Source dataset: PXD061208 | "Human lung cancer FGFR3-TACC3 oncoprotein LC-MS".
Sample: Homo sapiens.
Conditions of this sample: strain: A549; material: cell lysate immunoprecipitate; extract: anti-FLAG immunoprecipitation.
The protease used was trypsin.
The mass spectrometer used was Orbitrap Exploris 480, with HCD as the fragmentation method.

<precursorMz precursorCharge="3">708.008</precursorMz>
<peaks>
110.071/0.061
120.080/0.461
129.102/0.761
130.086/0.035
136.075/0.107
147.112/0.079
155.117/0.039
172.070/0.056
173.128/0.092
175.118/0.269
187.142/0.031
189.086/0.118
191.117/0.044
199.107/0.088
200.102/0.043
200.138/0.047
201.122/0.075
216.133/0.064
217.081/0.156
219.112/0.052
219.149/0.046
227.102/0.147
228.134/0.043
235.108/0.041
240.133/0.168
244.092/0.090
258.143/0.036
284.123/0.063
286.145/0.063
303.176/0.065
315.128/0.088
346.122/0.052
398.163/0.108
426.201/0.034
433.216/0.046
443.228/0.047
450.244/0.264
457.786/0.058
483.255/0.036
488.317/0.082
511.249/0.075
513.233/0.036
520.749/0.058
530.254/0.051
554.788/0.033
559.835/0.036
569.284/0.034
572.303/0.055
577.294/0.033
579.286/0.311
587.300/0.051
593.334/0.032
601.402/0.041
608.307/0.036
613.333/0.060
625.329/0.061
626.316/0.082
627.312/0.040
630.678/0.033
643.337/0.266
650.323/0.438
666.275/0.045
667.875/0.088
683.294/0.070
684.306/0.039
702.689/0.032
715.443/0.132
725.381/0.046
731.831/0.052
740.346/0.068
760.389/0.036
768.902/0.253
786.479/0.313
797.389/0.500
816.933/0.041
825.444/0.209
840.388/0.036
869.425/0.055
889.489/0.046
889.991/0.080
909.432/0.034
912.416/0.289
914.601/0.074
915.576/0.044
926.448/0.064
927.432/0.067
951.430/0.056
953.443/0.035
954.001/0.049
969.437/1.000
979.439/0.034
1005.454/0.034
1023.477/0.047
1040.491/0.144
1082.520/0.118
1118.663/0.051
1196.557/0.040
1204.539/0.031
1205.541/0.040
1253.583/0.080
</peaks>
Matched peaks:
120.08,imm(F)
172.07,int(GN)
173.13,a2
175.12,y1
191.12,int(FA-CO)
199.11,int(PE-CO)
200.14,int(NL-CO)
201.12,b2
216.13,int(SK)
219.11,int(FA)
227.10,int(PE)
228.13,int(NL)
244.09,int(NE)
284.12,int(PEG)
286.15,y2-NH3
303.18,y2
315.13,int(NEA)
398.16,int(PEGN)
433.22,y3-NH3
450.24,y3
511.25,int(PEGNL)
520.75,b10^2
572.30,b5
577.29,b11^2
579.29,y4
625.33,b6-H2O
626.32,b6-NH3
643.34,b6
650.32,y5
731.83,y13-NH3^2
740.35,y13^2
797.39,y6
840.39,y15^2
869.43,b8
909.43,b9-NH3
912.42,y7
926.45,b9
951.43,y8-H2O
969.44,y8
1023.48,b10-NH3
1040.49,b10
1082.52,y9
1196.56,y10
1253.58,y11
Ranked matches:
- LSKNEAPEGNLGDFAEFQR	0.99
Modifications: none
Molecular formula: C92H140N26O32
Explained intensity: 58%
Cleavages seen: 15 of 18
From protein: General transcription factor 3C polypeptide 4 (GTF3C4, Q9UKN8)
Taxon: Homo sapiens
Neutral mass: 2121.002 Da
Likely co-fragmented peptide: SEEKISDSEGFKANLSLLR (3+, m/z 708.37): b2 217.08, b3 346.12, y4 488.32, b5 587.30, y5 601.40, y6 715.44, y7 786.48, y10 1118.66